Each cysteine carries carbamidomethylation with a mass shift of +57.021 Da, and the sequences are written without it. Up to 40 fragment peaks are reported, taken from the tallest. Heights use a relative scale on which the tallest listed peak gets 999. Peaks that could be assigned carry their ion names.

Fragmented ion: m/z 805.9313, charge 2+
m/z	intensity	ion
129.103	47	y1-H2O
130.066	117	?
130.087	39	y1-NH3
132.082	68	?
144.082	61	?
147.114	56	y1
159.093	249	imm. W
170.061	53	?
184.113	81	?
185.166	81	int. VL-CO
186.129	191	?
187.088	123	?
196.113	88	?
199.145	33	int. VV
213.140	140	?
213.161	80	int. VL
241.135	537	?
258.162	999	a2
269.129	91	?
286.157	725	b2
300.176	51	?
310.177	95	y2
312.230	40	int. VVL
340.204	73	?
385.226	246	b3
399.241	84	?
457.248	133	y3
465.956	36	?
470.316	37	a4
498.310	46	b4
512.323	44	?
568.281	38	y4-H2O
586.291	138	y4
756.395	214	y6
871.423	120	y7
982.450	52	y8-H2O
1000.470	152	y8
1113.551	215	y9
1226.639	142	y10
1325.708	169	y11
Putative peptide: WVVLLEDGIEFYK
Confidence: secure, 99%
Other candidates: none found
Modifications: none
Calculated monoisotopic mass: 1609.8392 Da
Protein match: Pleckstrin (PLEK, P08567)
Position in protein: 25-37
Species: Homo sapiens

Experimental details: Sample from Homo sapiens. Fragmentation: HCD.